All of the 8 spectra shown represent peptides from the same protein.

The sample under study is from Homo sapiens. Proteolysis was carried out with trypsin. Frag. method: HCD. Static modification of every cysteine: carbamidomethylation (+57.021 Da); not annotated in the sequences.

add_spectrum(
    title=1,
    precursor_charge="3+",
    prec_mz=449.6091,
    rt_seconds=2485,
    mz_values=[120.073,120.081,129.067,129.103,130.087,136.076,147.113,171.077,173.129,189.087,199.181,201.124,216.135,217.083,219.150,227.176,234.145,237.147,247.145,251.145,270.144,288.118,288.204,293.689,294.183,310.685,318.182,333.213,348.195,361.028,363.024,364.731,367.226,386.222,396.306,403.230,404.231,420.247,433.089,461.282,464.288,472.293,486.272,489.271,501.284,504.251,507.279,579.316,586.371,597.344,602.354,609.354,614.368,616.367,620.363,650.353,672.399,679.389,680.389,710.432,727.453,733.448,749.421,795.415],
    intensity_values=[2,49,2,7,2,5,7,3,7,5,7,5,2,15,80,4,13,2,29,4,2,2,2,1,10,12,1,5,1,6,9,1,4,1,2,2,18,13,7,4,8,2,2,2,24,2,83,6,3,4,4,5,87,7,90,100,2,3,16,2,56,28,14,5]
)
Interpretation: KQFPLIISSVSK
Posterior probability: 0.99
Peak assignments:
* 120.081 = immonium F
* 129.103 = y1-H2O
* 130.087 = y1-NH3
* 147.113 = y1
* 173.129 = internal IS-CO
* 199.181 = internal LI-CO
* 201.124 = internal IS
* 216.135 = y2-H2O
* 227.176 = internal LI
* 234.145 = y2
* 251.145 = b4(2+)
* 310.685 = y6(2+)
* 333.213 = y3
* 367.226 = y7(2+)
* 386.222 = b3-H2O
* 404.231 = b3
* 420.247 = y4
* 464.288 = b8(2+)
* 472.293 = y9(2+)
* 486.272 = internal QFPL
* 489.271 = y5-H2O
* 501.284 = b4
* 507.279 = y5
* 586.371 = a5
* 597.344 = b5-NH3
* 602.354 = y6-H2O
* 614.368 = b5
* 620.363 = y6
* 710.432 = b6-NH3
* 727.453 = b6
* 733.448 = y7

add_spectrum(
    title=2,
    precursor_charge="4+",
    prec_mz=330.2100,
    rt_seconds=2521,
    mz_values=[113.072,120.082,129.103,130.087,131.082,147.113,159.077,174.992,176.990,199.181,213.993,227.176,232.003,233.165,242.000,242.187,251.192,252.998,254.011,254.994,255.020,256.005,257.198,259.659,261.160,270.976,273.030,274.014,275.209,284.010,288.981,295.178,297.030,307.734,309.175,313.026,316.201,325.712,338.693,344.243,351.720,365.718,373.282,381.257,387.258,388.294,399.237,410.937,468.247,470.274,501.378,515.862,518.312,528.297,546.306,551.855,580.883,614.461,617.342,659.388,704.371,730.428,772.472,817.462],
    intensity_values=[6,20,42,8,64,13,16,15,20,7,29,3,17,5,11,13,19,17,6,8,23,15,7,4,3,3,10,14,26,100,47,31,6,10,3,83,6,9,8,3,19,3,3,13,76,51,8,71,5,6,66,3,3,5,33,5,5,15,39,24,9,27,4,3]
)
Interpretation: SAERLFLLIKK
Posterior probability: 0.90
Peak assignments:
* 120.082 = immonium F
* 129.103 = y1-H2O
* 130.087 = y1-NH3
* 131.082 = a2
* 147.113 = y1
* 159.077 = b2
* 251.192 = y4(2+)
* 257.198 = y2-H2O
* 275.209 = y2
* 307.734 = y5(2+)
* 325.712 = precursor-H2O(4+)
* 344.243 = y8(3+)
* 387.258 = y9(3+)
* 388.294 = y3
* 399.237 = internal ERL
* 410.937 = y10(3+)
* 470.274 = internal AERL
* 501.378 = y4
* 515.862 = y8(2+)
* 546.306 = internal ERLF
* 614.461 = y5
* 704.371 = b6
* 817.462 = b7

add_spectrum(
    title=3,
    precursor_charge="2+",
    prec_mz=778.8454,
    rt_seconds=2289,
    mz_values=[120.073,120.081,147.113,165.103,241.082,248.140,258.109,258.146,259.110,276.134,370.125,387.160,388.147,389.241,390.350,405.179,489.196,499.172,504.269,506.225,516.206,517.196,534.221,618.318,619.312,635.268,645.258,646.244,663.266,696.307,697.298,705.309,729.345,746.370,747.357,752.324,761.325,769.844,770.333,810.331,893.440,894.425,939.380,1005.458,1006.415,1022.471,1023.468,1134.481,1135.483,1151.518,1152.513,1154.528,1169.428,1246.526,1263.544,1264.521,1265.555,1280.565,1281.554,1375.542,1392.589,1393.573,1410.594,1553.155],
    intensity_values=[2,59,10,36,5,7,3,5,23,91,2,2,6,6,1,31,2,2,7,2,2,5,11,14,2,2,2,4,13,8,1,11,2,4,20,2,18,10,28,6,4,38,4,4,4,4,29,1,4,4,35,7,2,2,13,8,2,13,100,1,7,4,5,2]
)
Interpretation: FQEEEFQ(+0.98)NDIEK
Posterior probability: 0.99
Peak assignments:
* 120.081 = immonium F
* 147.113 = y1
* 248.140 = a2
* 258.109 = internal QE
* 258.146 = y2-H2O
* 259.110 = b2-NH3
* 276.134 = b2
* 388.147 = b3-NH3
* 389.241 = y3
* 405.179 = b3
* 504.269 = y4
* 506.225 = a4
* 516.206 = b4-H2O
* 517.196 = b4-NH3
* 534.221 = b4
* 618.318 = y5
* 635.268 = a5
* 645.258 = b5-H2O
* 646.244 = b5-NH3
* 663.266 = b5
* 696.307 = y11-H2O(2+)
* 705.309 = y11(2+)
* 729.345 = y6-H2O
* 747.357 = y6
* 769.844 = precursor-H2O(2+)
* 770.333 = precursor-NH3(2+)
* 810.331 = b6
* 894.425 = y7
* 939.380 = b7
* 1005.458 = y8-H2O
* 1023.468 = y8
* 1135.483 = y9-NH3
* 1152.513 = y9
* 1263.544 = y10-H2O
* 1264.521 = b10-NH3
* 1281.554 = y10
* 1392.589 = y11-NH3

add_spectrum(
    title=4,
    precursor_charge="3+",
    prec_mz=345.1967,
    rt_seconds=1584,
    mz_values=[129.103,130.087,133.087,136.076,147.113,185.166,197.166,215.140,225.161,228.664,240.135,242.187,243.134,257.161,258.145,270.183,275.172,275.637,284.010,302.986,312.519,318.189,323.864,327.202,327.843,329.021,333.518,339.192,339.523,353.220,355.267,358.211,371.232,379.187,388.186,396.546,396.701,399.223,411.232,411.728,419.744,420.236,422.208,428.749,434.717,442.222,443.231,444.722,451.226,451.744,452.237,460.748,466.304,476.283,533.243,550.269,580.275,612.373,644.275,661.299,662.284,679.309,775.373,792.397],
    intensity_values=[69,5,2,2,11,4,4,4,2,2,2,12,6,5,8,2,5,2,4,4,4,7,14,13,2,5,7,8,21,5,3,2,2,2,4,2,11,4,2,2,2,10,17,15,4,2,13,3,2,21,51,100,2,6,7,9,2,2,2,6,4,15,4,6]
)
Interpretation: LKIEQM(+15.99)QK
Posterior probability: 0.99
Peak assignments:
* 129.103 = y1-H2O
* 130.087 = y1-NH3
* 147.113 = y1
* 215.140 = internal IE-CO
* 225.161 = b2-NH3
* 242.187 = b2
* 243.134 = internal IE
* 257.161 = y2-H2O
* 258.145 = y2-NH3
* 275.172 = y2
* 275.637 = y4(2+)
* 323.864 = precursor-CH4SO(3+)
* 339.192 = precursor-H2O(3+)
* 339.523 = precursor-NH3(3+)
* 353.220 = internal KIE-H2O
* 355.267 = b3
* 358.211 = y3-CH4SO
* 371.232 = internal KIE
* 388.186 = y6-NH3(2+)
* 396.701 = y6(2+)
* 422.208 = y3
* 428.749 = y7-CH4SO(2+)
* 451.744 = y7-H2O(2+)
* 452.237 = y7-NH3(2+)
* 460.748 = y7(2+)
* 466.304 = b4-H2O
* 533.243 = y4-NH3
* 550.269 = y4
* 612.373 = b5
* 661.299 = y5-H2O
* 662.284 = y5-NH3
* 679.309 = y5
* 775.373 = y6-NH3
* 792.397 = y6

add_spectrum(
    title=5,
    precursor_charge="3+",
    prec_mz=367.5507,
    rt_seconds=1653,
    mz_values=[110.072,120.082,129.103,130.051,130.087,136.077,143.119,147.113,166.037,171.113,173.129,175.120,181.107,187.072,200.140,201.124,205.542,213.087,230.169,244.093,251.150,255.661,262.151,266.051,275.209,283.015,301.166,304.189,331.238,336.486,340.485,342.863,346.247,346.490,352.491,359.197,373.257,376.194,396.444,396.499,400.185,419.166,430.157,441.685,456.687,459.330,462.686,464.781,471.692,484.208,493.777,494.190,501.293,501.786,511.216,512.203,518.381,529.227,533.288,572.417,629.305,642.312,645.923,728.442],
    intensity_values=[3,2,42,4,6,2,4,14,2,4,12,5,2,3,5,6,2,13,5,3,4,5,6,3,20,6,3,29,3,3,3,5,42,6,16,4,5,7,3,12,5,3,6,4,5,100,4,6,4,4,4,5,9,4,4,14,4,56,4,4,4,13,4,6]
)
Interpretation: VGENEIIAKK
Posterior probability: 0.99
Peak assignments:
* 129.103 = a2
* 130.087 = y1-NH3
* 147.113 = y1
* 187.072 = internal GE
* 200.140 = internal AK
* 230.169 = y4(2+)
* 244.093 = internal EN
* 275.209 = y2
* 346.247 = y3
* 400.185 = b4
* 430.157 = internal GENE
* 459.330 = y4
* 511.216 = b5-H2O
* 512.203 = b5-NH3
* 529.227 = b5
* 572.417 = y5
* 642.312 = b6

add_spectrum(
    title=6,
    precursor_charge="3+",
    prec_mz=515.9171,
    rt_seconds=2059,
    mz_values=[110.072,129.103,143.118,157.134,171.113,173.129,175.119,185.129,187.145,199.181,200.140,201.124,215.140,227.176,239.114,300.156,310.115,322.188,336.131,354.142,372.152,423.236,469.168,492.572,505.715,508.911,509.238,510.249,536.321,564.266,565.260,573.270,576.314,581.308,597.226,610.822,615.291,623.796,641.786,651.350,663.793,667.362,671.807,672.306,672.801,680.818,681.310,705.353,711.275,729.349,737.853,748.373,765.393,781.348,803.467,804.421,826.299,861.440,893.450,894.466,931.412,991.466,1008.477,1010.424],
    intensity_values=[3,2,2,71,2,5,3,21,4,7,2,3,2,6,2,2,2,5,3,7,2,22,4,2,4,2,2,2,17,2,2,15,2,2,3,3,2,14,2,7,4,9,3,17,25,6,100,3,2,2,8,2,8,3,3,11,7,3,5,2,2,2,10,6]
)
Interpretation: AIDTHN(+0.98)QNDLTFR
Posterior probability: 0.95
Peak assignments:
* 110.072 = immonium H
* 157.134 = a2
* 175.119 = y1
* 185.129 = b2
* 187.145 = internal LT-CO
* 215.140 = internal LT
* 239.114 = internal TH
* 300.156 = b3
* 322.188 = y2
* 336.131 = internal DTH-H2O
* 354.142 = internal DTH
* 423.236 = y3
* 469.168 = internal DTHN(+0.98)
* 505.715 = b9(2+)
* 536.321 = y4
* 564.266 = y9-H2O(2+)
* 573.270 = y9(2+)
* 623.796 = y10(2+)
* 651.350 = y5
* 672.306 = y11-H2O(2+)
* 672.801 = y11-NH3(2+)
* 681.310 = y11(2+)
* 737.853 = y12(2+)
* 765.393 = y6
* 781.348 = b7
* 893.450 = y7
* 1008.477 = y8
* 1010.424 = b9

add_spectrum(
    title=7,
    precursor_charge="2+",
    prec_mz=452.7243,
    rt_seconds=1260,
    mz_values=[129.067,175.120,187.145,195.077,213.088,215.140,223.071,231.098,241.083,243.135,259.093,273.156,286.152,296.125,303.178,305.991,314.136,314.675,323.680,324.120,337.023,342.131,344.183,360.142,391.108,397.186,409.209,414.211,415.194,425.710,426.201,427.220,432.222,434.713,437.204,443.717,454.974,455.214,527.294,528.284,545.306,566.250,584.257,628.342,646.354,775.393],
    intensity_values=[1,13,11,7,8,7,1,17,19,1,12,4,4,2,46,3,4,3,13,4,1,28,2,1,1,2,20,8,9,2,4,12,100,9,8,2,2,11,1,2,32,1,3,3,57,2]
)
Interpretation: EETLEQR
Posterior probability: 0.99
Peak assignments:
* 175.120 = y1
* 187.145 = internal TL-CO
* 215.140 = internal TL
* 231.098 = a2
* 241.083 = b2-H2O
* 243.135 = internal LE
* 259.093 = b2
* 273.156 = y4(2+)
* 286.152 = y2-NH3
* 303.178 = y2
* 314.675 = y5-H2O(2+)
* 323.680 = y5(2+)
* 342.131 = b3-H2O
* 344.183 = internal ETL
* 360.142 = b3
* 414.211 = y3-H2O
* 415.194 = y3-NH3
* 432.222 = y3
* 443.717 = precursor-H2O(2+)
* 455.214 = b4-H2O
* 527.294 = y4-H2O
* 528.284 = y4-NH3
* 545.306 = y4
* 584.257 = b5-H2O
* 628.342 = y5-H2O
* 646.354 = y5
* 775.393 = y6

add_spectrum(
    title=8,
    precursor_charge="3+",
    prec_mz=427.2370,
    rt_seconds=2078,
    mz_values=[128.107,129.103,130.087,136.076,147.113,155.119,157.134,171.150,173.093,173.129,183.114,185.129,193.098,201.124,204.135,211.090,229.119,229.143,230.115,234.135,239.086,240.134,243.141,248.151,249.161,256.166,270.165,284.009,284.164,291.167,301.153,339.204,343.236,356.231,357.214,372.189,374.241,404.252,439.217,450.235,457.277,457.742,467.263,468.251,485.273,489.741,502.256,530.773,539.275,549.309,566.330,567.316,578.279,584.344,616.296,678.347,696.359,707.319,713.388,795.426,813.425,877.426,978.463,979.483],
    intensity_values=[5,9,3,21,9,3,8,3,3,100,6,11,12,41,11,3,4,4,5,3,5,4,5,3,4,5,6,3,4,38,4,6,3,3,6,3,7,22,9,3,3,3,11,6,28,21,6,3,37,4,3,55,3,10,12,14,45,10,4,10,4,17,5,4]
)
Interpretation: LAATQVEYISGK
Posterior probability: 0.99
Peak assignments:
* 129.103 = y1-H2O
* 130.087 = y1-NH3
* 136.076 = immonium Y
* 147.113 = y1
* 157.134 = a2
* 173.093 = internal AT
* 173.129 = internal IS-CO
* 183.114 = internal IS-H2O
* 185.129 = b2
* 201.124 = internal IS
* 204.135 = y2
* 229.119 = internal VE
* 230.115 = internal TQ
* 256.166 = b3
* 284.164 = y5(2+)
* 291.167 = y3
* 301.153 = internal ATQ
* 339.204 = b4-H2O
* 357.214 = b4
* 372.189 = internal AATQ
* 404.252 = y4
* 457.277 = a5
* 467.263 = b5-H2O
* 468.251 = b5-NH3
* 485.273 = b5
* 549.309 = y5-H2O
* 566.330 = b6-H2O
* 567.316 = y5
* 584.344 = b6
* 678.347 = y6-H2O
* 696.359 = y6
* 713.388 = b7
* 795.426 = y7

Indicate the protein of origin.
U6 snRNA (guanine-N(2))-methyltransferase THUMPD2 (THUMPD2, Q9BTF0).

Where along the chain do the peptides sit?
LAATQVEYISGK (38-49), SAERLFLLIKK (66-76), KQFPLIISSVSK (76-87), VGENEIIAKK (137-146), LKIEQMQK (147-154), EETLEQR (169-175), FQEEEFQNDIEK (184-195), AIDTHNQNDLTFR (196-208).

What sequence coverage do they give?
17%, that is 84 of 503 residues.